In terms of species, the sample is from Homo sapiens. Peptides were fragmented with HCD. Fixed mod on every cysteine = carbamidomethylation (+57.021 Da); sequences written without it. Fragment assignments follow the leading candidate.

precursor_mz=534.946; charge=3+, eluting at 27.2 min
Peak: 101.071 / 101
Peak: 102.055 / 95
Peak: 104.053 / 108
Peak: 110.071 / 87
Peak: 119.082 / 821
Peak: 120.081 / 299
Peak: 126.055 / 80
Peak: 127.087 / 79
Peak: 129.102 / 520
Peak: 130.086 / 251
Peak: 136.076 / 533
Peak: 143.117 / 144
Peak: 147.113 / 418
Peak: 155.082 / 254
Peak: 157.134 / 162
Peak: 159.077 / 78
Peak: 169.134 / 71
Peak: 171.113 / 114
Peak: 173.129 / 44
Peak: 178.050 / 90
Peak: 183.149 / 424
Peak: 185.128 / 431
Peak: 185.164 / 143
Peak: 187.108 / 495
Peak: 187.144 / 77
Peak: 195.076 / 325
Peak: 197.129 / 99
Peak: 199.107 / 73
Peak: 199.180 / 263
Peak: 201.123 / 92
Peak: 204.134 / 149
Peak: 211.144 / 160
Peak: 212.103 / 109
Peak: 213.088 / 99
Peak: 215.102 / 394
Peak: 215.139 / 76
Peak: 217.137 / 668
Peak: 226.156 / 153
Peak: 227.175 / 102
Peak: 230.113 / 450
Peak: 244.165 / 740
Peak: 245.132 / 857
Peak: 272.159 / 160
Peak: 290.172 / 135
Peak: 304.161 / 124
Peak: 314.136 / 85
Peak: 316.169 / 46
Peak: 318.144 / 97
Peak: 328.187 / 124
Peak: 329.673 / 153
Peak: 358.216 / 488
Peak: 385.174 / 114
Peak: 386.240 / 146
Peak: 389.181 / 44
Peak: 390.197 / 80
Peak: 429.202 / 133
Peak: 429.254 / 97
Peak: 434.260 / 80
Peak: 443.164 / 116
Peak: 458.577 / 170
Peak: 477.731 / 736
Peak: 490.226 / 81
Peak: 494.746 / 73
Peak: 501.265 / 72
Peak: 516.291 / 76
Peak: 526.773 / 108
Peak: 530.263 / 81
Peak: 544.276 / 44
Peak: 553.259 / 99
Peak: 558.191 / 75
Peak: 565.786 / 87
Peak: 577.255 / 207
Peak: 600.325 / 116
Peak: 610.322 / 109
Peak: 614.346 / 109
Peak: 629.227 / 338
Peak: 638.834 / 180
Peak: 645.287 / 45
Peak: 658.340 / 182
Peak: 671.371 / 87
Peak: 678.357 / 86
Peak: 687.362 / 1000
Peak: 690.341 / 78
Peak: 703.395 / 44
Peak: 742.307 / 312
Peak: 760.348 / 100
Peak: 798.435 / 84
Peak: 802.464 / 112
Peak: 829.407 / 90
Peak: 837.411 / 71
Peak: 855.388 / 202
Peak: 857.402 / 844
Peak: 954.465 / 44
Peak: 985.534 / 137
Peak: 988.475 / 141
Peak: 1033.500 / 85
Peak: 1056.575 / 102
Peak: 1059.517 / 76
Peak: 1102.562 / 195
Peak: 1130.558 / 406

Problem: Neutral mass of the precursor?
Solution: Evaluating 3 × (m/z − 1.00728) gives 1601.816 Da.

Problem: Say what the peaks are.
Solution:
147.113: y1 +K
244.165: y2 +P
386.240: y4 +AA
501.265: y5 +D
985.534: y9
1056.575: y10 +A
610.322: y11(2+) +Y
638.834: y12(2+) +G
687.362: y13(2+) +P
458.577: y13(3+)
230.113: b2 +TQ
1102.562: b10
129.102: y1-18
130.086: y1-17
226.156: y2-18
678.357: y13-18(2+)
212.103: b2-18
213.088: b2-17
318.144: int PGY
389.181: int PGYA
101.071: imm. Q
136.076: imm. Y

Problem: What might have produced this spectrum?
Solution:
1. TQPGYANTLRDAAPK (confidence 98%)